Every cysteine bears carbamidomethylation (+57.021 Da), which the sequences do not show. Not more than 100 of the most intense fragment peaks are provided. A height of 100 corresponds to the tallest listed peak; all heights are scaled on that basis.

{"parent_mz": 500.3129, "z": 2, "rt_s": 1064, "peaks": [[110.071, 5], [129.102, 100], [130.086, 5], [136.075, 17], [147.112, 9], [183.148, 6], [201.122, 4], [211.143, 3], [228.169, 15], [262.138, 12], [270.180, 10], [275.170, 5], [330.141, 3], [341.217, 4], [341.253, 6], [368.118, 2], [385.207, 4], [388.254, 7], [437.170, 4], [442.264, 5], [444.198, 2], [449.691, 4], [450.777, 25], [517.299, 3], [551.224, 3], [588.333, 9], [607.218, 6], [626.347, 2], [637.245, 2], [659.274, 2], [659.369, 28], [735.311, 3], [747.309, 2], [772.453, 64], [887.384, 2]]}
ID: VKLAAELQK
Est. probability: 0.99
Modified residues: none | Mass error: -1.2 ppm | Share of listed intensity explained: 75% | Backbone bonds with an ion: 8 of 8 | Species: Mycolicibacterium smegmatis | Precursor neutral mass: 998.611 Da
Explained peaks: 129.102 is y1-H2O, 772.453 is y7, 659.369 is y6, 450.777 is y8 2+, 228.169 is b2, 588.333 is y5, 147.112 is y1, 388.254 is y3, 341.253 is b3, 275.170 is y2, 130.086 is y1-NH3, 442.264 is y8-NH3 2+, 385.207 is internal LAAE, 517.299 is y4, 211.143 is b2-NH3

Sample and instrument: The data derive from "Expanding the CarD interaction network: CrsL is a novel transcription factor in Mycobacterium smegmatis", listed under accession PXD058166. Sampled organism(s): Mycolicibacterium smegmatis. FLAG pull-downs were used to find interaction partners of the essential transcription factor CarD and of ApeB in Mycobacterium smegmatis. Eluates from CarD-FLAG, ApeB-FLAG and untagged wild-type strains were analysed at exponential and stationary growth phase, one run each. Anti-FLAG M2 resin immunoprecipitation from lysates, elution with 3x FLAG peptide, tryptic digestion; nanoLC on Acclaim PepMap100 50 cm column coupled to Orbitrap Fusion Lumos, label-free. Experimental condition: material: cells; genotype: ApeB-FLAG; treatment: anhydrotetracycline induction; dose: 10 ng/mL anhydrotetracycline; time: exponential phase (6 h); medium: Middlebrook 7H9 with 0.2% glycerol and 0.05% Tween 80; extract: anti-FLAG immunoprecipitation eluate. Peptides were produced with trypsin as the protease. Spectra were recorded on Orbitrap Fusion Lumos using HCD fragmentation.